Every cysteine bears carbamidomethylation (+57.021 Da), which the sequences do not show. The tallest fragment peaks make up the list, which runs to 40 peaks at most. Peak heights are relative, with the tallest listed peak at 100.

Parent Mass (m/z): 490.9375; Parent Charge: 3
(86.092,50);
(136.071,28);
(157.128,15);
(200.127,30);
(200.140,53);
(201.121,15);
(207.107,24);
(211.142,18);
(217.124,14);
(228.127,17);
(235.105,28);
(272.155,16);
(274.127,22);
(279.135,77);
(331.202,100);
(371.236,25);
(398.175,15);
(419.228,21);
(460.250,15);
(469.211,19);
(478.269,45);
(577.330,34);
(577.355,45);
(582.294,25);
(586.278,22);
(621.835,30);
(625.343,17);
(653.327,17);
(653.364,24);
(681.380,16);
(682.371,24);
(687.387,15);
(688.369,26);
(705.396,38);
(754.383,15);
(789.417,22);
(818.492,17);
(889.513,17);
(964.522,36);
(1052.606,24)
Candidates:
#1 AIYAYALQVFPSK (99%)
Formula: C72H107N15O18; Precursor error: -0.8 ppm; Matched intensity: 36%; Bond coverage: 7 of 12; Organism: Homo sapiens; Observed mass: 1469.791 Da
Matched peaks: y3 (331.202) | y4 (478.269) | y5 (577.330) | y6 (705.396) | y7 (818.492) | y8 (889.513) | b4 (419.228) | b5 (582.294) | b6 (653.327) | y4-18 (460.250) | y6-18 (687.387) | y6-17 (688.369) | internal YAY (398.175) | internal YAYA (469.211)

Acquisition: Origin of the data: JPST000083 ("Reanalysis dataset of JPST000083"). This one is from Homo sapiens. Deep proteome profiling of a human induced pluripotent stem cell line by single-shot LC-MS/MS on a two-meter monolithic silica C18 capillary column without prefractionation. there are no experimental groups. Conditions of this sample: strain: 414C2 induced pluripotent stem cell line; material: cells. Digestion: trypsin. Which instrument? TripleTOF 5600.